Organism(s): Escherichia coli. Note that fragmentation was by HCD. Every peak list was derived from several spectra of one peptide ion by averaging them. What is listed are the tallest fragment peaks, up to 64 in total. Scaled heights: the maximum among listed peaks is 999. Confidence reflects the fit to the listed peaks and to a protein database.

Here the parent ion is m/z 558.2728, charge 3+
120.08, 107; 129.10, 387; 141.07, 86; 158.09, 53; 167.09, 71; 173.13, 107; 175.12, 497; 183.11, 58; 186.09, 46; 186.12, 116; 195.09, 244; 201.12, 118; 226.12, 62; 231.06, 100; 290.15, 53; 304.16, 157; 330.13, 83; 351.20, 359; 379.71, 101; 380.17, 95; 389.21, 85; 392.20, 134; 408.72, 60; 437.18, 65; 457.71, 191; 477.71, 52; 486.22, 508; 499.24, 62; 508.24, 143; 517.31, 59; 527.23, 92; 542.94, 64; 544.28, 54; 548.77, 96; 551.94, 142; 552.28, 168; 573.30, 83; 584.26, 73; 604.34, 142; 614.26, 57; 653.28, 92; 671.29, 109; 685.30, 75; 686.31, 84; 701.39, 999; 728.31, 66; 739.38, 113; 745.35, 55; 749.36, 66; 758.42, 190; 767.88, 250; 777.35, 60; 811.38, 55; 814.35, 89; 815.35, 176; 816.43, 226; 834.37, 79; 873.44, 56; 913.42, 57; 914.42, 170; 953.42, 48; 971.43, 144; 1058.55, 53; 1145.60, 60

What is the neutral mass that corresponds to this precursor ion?
Mass (neutral) 1671.797 Da, computed as (m/z − 1.00728) × 3.

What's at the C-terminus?
Arginine, symbol R.

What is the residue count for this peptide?
The peptide has 16 residues.

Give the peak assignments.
[(175.12, "y1 +R"), (290.15, "y2 +D"), (389.21, "y3 +V"), (517.31, "y4 +K"), (604.34, "y5 +S"), (701.39, "y6 +P"), (351.20, "y6^2"), (816.43, "y7 +D"), (408.72, "y7^2"), (195.09, "b2 +HG"), (380.17, "b5 +GGA"), (671.29, "b8 +FSG"), (158.09, "y1-17"), (653.28, "b8-18"), (477.71, "b10-18^2"), (167.09, "a2"), (186.09, "internal GGA"), (486.22, "internal K(+58.01)DPS"), (120.08, "immonium F")]

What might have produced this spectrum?
HGGGAFSGK(+58.01)DPSKVDR
Reliability: very high

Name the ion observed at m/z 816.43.
The ion at m/z 816.43 is y7, corresponding to the last 7 residues (DPSKVDR), charge 1+.

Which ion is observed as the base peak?
m/z 701.39 is due to y6, that is, the last 6 residues (PSKVDR), charge 1+.